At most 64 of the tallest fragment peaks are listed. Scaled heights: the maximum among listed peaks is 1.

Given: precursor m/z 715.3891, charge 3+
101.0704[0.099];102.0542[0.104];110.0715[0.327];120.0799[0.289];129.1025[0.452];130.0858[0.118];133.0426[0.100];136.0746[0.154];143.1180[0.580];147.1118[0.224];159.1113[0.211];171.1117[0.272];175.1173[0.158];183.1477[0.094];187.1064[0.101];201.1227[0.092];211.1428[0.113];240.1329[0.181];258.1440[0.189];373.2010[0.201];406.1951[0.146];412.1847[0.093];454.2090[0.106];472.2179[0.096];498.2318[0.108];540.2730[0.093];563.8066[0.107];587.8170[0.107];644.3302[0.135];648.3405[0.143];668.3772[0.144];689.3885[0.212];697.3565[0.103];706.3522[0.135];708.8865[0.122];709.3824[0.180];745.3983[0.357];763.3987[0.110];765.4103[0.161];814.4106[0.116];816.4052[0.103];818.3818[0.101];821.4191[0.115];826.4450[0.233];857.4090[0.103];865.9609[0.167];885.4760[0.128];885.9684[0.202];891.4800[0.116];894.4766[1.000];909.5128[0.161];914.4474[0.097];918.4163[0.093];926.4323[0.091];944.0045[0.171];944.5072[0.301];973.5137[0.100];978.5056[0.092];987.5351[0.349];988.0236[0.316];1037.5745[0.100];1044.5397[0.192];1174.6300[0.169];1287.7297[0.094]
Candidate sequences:
#1 GLSVGSNLELHQQLHLRDK	0.99
Modifications: none
Elemental formula: C92H154N30O29
Monoisotopic mass: 2143.1498 Da
Precursor mass error: -2.0 ppm
Backbone bonds with an ion: 12 of 18
Residues the ladder does not order: G1-L2, S6-N7, Q13-L14, H15-D18
Fragment assignments: 894.48 (y15^2), 143.12 (a2), 129.10 (y1-18), 987.54 (y17^2), 110.07 (immonium H), 944.51 (y16^2+i), 171.11 (b2), 147.11 (y1), 159.11 (internal SV-28), 885.97 (y15-17^2), 258.14 (b3), 240.13 (b3-18), 709.38 (prec-18^3), 944.00 (y16^2), 1174.63 (y9), 865.96 (y14^2), 909.51 (y7), 765.41 (y12^2), 668.38 (y5), 885.48 (y15-18^2), 708.89 (y11^2), 130.09 (y1-17), 587.82 (y9^2), 102.05 (immonium E), 187.11 (internal SV), 1037.57 (y8), 101.07 (immonium Q), 1287.73 (y10), 978.51 (y17-18^2), 201.12 (internal LS)

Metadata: Conditions of this sample: run type: standard. Fragmentation technique: HCD. Origin: chemical peptide synthesis.